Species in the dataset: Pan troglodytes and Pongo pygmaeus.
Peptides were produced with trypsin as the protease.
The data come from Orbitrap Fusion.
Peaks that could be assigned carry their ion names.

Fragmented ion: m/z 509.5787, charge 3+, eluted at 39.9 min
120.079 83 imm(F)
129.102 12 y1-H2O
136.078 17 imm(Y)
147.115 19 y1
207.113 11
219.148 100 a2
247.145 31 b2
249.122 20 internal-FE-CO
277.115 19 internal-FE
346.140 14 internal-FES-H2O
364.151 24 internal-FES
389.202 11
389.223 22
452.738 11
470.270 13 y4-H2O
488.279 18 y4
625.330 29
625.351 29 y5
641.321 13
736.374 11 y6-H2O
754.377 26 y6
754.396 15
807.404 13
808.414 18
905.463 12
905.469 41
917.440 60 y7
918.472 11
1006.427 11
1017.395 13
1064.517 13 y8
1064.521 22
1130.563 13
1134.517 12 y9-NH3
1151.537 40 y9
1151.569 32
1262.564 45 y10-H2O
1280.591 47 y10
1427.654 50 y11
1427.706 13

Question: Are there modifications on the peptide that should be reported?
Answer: No.

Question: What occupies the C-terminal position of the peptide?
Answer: Lysine, written K.

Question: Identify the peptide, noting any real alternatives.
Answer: VFESFYEHVNQK
Confidence: confident, 99%
Next best: nothing close